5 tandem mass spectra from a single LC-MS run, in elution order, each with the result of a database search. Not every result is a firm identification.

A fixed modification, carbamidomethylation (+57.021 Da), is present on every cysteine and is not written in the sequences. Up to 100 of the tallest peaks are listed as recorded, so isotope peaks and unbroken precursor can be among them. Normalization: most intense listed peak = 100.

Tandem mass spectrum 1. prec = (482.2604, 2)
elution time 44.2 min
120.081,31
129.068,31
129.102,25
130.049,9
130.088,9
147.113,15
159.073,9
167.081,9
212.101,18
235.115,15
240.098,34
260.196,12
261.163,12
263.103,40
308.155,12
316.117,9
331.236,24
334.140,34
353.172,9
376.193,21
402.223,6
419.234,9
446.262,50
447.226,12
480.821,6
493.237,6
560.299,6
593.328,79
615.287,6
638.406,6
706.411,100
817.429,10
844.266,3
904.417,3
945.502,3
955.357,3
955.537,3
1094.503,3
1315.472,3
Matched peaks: 147.113 = y1; 260.196 = y2; 331.236 = y3; 446.262 = y4; 593.328 = y5; 706.411 = y6; 129.102 = y1-H2O; 130.088 = y1-NH3; 240.098 = b2-H2O; 615.287 = b5-H2O; 263.103 = FD internal; 334.140 = FDA internal; 447.226 = LFDA internal; 120.081 = immonium F
Proposed peptides:
  EQLFDALK - 99%
Chemical formula: C44H70N10O14
Residues the ladder does not order: E1-Q2

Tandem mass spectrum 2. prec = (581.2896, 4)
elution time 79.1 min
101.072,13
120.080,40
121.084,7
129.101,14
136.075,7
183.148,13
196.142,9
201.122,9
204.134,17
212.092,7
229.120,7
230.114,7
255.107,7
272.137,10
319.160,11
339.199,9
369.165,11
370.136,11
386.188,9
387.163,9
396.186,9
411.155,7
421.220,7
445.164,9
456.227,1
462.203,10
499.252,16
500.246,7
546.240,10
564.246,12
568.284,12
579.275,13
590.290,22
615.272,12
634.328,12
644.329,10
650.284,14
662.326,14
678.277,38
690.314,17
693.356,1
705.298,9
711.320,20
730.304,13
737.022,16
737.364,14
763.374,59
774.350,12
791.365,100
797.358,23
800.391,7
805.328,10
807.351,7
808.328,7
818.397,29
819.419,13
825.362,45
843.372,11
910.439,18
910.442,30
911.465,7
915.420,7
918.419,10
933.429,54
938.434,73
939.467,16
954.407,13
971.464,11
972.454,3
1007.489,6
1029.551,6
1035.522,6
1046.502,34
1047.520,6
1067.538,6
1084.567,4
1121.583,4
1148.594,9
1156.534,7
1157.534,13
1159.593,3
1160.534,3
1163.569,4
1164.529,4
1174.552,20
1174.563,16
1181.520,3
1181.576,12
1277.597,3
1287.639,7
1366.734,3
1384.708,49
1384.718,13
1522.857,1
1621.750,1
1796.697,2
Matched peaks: 204.134 = y2; 319.160 = y3; 590.290 = y5; 818.397 = y7; 933.429 = y8; 1046.502 = y9; 1174.563 = y10; 1287.639 = y11; 644.329 = y11(2+); 1384.708 = y12; 737.022 = y18(3+); 499.252 = b4; 662.326 = b5; 791.365 = b6; 396.186 = b6(2+); 938.434 = b7; 129.101 = y1-H2O; 800.391 = y7-H2O; 915.420 = y8-H2O; 1157.534 = y10-NH3; 579.275 = y10-NH3(2+); 774.350 = b6-NH3; 634.328 = a5; 763.374 = a6; 910.439 = a7; 272.137 = DR internal; 339.199 = PLQ internal; 387.163 = DRD internal; 500.246 = DLDR internal; 101.072 = immonium Q; 120.080 = immonium F; 136.075 = immonium Y; 121.084 = immonium F isotope
Proposed peptides:
  INDRYEFPLQLDLDRDDGK - 70%
  INDRYEFPIQLDLDRDDGK - 25%
These differ only by I and L, which have the same mass.

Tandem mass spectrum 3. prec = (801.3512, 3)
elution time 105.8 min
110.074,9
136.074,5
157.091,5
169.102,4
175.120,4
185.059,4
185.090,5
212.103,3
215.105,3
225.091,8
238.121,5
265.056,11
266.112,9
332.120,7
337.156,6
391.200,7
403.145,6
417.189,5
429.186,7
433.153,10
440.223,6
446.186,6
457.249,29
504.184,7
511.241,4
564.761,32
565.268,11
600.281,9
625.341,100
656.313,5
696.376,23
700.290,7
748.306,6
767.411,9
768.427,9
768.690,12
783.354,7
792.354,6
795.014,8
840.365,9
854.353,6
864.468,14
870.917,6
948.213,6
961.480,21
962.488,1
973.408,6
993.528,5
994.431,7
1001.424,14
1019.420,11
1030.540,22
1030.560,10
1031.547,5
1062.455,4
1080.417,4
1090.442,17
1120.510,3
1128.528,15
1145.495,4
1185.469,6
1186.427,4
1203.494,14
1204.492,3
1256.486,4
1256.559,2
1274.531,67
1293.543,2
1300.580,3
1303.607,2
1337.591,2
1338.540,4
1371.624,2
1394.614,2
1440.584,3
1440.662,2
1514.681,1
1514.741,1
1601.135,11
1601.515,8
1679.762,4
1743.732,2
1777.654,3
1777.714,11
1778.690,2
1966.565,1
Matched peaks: 175.120 = y1; 457.249 = y4; 625.341 = y6; 696.376 = y7; 767.411 = y8; 864.468 = y9; 1128.528 = y11; 564.761 = y11(2+); 600.281 = y12(2+); 185.090 = b2; 700.290 = b7; 1001.424 = b10; 1203.494 = b12; 1274.531 = b13; 1777.714 = b18; 973.408 = b20(2+); 440.223 = y4-NH3; 1030.540 = y11-H3PO4; 792.354 = y16-H2O(2+); 783.354 = b8-H2O; 1185.469 = b12-H2O; 1440.584 = b15-H3PO4; 1679.762 = b18-H3PO4; 840.365 = b18-H3PO4(2+); 768.690 = precursor-H3PO4(3+); 265.056 = PS[Phospho] internal; 403.145 = AESD internal; 429.186 = HSGF internal; 504.184 = PS[Phospho]PAA internal; 110.074 = immonium H; 1031.547 = y11-H3PO4 isotope; 1204.492 = b12 isotope
Proposed peptides:
  SPHSGFSTAESDAPS[Phospho]PAAPAPGQR - 90%
Chemical formula: C98H149N30O39P
Residues the ladder does not order: S1-P2, H3-S7, T8-E10, S11-D12, P14-S15, P19-A20, P21-Q23

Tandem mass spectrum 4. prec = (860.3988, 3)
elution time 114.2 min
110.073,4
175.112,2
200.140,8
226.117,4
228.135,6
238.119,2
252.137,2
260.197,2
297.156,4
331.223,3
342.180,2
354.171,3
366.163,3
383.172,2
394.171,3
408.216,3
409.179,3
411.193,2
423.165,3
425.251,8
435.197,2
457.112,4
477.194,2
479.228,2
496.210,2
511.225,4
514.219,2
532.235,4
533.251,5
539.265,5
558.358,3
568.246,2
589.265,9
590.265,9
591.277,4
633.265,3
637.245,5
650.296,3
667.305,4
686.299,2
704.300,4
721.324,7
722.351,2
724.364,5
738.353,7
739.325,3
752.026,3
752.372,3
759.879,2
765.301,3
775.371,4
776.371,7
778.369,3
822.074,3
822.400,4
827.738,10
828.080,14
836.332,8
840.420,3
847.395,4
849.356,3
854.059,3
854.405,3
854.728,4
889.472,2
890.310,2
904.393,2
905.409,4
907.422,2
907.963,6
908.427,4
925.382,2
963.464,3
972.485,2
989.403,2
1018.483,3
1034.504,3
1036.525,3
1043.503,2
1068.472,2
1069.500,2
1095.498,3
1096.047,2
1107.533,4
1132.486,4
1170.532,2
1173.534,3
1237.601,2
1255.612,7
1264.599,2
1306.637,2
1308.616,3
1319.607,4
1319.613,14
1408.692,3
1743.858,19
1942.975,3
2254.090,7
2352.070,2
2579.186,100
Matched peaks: 260.197 = y2; 558.358 = y5; 889.472 = y8; 1107.533 = y10; 1319.613 = y12; 724.364 = y13(2+); 759.879 = y14(2+); 1743.858 = y16; 907.963 = y17(2+); 1942.975 = y18; 2352.070 = y22; 228.135 = b2; 637.245 = b6; 765.301 = b7; 836.332 = b8; 1132.486 = b11; 1018.483 = y9-H2O; 2254.090 = y22-H3PO4; 354.171 = b4-H3PO4; 411.193 = b5-H3PO4; 539.265 = b6-H3PO4; 667.305 = b7-H3PO4; 738.353 = b8-H3PO4; 963.464 = b10-H3PO4; 1034.504 = b11-H3PO4; 847.395 = b17-H3PO4(2+); 200.140 = a2; 827.738 = precursor-H3PO4(3+); 854.405 = precursor-H2O(3+); 854.728 = precursor-NH3(3+); 2579.186 = precursor; 297.156 = QAP internal; 425.251 = PQAK internal; 828.080 = precursor-H3PO4(3+) isotope
Proposed peptides:
  NLGS[Phospho]GQQAPQAKPDAM[Oxidation]TDDQVALK - 99%
Chemical formula: C103H172N31O42PS
Residues the ladder does not order: N1-L2, G3-Q6, P9-Q10, P13-D14, A15-M16, T17-D19, Q20-A22, L23-K24

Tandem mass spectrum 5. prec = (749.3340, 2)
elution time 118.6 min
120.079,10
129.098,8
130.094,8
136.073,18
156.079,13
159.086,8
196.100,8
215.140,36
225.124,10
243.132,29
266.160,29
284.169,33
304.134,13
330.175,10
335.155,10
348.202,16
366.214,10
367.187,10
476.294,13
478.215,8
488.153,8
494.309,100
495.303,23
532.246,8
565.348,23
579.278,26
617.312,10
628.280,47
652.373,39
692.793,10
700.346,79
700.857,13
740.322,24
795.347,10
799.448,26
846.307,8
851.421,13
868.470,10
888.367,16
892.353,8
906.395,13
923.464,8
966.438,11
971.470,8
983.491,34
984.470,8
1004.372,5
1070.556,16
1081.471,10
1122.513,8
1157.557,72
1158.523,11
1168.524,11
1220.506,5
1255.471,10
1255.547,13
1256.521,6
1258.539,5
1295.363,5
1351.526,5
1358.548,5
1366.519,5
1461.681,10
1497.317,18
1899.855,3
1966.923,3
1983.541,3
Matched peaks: 284.169 = y2; 494.309 = y4; 565.348 = y5; 652.373 = y6; 799.448 = y7; 966.438 = y8; 1081.471 = y9; 1168.524 = y10; 1255.547 = y11; 628.280 = y11(2+); 692.793 = y12(2+); 243.132 = b2; 846.307 = b7; 1004.372 = b9; 266.160 = y2-H2O; 868.470 = y8-H3PO4; 983.491 = y9-H3PO4; 1157.557 = y11-H3PO4; 579.278 = y11-H3PO4(2+); 225.124 = b2-H2O; 906.395 = b9-H3PO4; 215.140 = a2; 700.346 = precursor-H3PO4(2+); 740.322 = precursor-H2O(2+); 348.202 = PLH internal; 120.079 = immonium F
Proposed peptides:
  LESSDS[Phospho]FSAPLHK - 99%
Chemical formula: C62H97N16O25P
Residues the ladder does not order: P10-L11, H12-K13

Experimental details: Sample conditions: organism: Hordeum vulgare; strain: Golden Promise; material: embryo; extract: phosphopeptide enrichment (HAMMOC, titania). The enzyme used for digestion was trypsin. For these measurements the instrument was TripleTOF 5600.